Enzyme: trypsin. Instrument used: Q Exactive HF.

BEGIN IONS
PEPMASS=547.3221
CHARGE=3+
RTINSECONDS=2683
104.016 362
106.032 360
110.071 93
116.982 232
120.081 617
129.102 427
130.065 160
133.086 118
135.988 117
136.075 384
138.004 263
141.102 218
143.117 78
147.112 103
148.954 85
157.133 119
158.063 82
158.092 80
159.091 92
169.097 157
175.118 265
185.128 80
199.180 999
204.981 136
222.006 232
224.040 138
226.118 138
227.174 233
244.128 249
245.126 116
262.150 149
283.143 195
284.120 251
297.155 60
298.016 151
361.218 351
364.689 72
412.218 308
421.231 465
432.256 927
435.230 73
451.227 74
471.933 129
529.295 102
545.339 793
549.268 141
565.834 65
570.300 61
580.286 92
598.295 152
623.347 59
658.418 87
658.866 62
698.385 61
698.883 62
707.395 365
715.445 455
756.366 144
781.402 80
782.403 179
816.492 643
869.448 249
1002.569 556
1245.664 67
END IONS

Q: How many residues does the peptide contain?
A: 15 amino acid residues.

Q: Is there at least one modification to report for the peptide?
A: Nope.

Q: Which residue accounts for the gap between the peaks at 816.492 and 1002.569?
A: A residue mass of 186.079, that of tryptophan (W), matches the observed gap of 186.077.

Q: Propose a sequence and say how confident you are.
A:
  LLPADKWTGIIAVSR, probability 99%

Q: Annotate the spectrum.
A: {"a2": 199.180, "y4": 432.256, "y5": 545.339, "y8": 816.492, "y9": 1002.569, "y7": 715.445, "y13^2": 707.395, "y3": 361.218, "internal-PADK": 412.218, "y1": 175.118, "internal-DK": 244.128, "b2": 227.174, "internal-PA-CO": 141.102, "internal-PA": 169.097, "internal-PADKW": 598.295, "y2": 262.150, "y13^3": 471.933, "internal-IA-CO": 157.133, "y2-NH3": 245.126, "imm W": 159.091, "y6": 658.418, "y1-NH3": 158.092, "internal-IA": 185.128, "y10^2": 565.834, "y12^2": 658.866, "y13-NH3^2": 698.883, "y13-H2O^2": 698.385, "y11^2": 623.347}